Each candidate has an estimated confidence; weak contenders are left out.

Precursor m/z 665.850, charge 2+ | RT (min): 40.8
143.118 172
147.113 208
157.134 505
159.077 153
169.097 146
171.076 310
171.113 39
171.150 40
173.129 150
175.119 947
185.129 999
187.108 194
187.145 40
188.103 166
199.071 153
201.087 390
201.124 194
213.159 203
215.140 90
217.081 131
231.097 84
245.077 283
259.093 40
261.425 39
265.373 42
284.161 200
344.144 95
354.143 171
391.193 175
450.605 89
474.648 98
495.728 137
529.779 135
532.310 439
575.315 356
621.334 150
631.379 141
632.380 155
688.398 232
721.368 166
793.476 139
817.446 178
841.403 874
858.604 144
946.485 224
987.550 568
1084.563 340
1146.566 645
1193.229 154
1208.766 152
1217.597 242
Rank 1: LAAEQ[Deamidated]EIAISER [weak, 45%]; else IAAEQ[Deamidated]EIAISER [weak, 45%]
Fragment ions for the first candidate:
175.119 → y1
391.193 → y3
575.315 → y5
688.398 → y6
817.446 → y7
946.485 → y8
1146.566 → y10
1217.597 → y11
185.129 → b2
157.134 → a2

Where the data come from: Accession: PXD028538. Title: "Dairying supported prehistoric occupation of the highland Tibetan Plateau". Paleoproteomic study of ancient dental calculus from 40 individuals at archaeological sites across the interior Tibetan Plateau, spanning the late Neolithic to the Imperial period, to trace the onset of dairy consumption. Individuals were grouped by whether they came from arable or non-arable (high-altitude steppe) regions. Extraction blanks and ancient sheep bone positive controls were processed with each of five extraction batches. Experimental condition: extract: SP3 protein extraction, tryptic peptides. The digesting enzyme was trypsin. Measurements were performed with Q Exactive as the instrument.